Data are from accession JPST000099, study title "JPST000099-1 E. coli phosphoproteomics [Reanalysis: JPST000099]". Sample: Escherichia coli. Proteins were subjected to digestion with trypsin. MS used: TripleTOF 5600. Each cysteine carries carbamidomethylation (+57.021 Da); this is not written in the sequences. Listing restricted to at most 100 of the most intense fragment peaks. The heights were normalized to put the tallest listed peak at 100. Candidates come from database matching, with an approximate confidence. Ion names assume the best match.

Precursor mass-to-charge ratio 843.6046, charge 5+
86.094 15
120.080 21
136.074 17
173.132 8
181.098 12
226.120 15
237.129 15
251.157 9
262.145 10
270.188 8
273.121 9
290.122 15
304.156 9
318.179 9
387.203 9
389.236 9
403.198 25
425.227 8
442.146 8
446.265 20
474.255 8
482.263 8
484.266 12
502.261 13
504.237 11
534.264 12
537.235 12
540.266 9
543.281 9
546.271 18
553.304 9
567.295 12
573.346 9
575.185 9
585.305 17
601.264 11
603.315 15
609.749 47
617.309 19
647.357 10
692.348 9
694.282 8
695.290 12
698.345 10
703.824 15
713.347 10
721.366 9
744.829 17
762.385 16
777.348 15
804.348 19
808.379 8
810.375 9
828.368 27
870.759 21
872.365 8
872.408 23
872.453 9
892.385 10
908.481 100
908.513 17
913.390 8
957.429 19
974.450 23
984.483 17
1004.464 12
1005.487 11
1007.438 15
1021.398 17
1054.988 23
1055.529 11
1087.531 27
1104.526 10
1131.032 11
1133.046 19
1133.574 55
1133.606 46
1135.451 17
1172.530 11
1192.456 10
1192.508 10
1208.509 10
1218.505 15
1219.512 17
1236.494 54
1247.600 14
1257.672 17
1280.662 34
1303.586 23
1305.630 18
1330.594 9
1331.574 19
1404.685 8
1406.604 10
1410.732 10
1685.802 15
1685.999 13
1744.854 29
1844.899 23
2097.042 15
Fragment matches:
- y4, 446.265
- y6 +HD, 698.345
- y8 +PL, 908.481
- y10 +PQ, 1133.606
- y10 2+, 567.295
- y11 +F, 1280.662
- y15 2+, 872.408
- y16 +T, 1844.899
- y17 2+ +Y, 1004.464
- y18 2+ +T, 1054.988
- y19 2+ +V, 1104.526
- y20 2+ +G, 1133.046
- y23 2+ +PTF, 1305.630
- y23 3+, 870.759
- y25 2+ +VV, 1404.685
- b4, 546.271
- b5 +A, 617.309
- b6 +C, 777.348
- b8 +DE, 1021.398
- b9 +N, 1135.451
- b10 +T, 1236.494
- b12 +IG, 1406.604
- y5-H2O, 543.281
- b7-CH4SO, 828.368
- b10-H2O, 1218.505
- b10-H2O 2+, 609.749
- b11-H2O, 1331.574
- b12-NH3 2+, 695.290
- b13-NH3 2+, 744.829
- a3, 389.236
- a10, 1208.509
- internal-PQ, 226.120
- internal-TGN, 273.121
- internal-PTFG, 403.198
- internal-PLHDA, 534.264
- internal-YEFP, 537.235
- internal-PTFGVT, 603.315
- immonium L/I, 86.094
- immonium F, 120.080
- immonium Y, 136.074
- b10-H2O iso1, 1219.512
Sequence: RM(ox)IEACDENTIGVVPTFGVTYTGNYEFPQPLHDALDK
Confidence: high
Modified residues: oxidation on M2
Molecular formula: C186H281N47O61S2
Share of listed intensity explained: 53%
Bonds covered: 19 of 36
Order not shown by the fragments: R1-E4, D7-E8, I11-G12, P15-F17, G23-E26, P28-Q29, P30-L31, H32-D33, A34-K37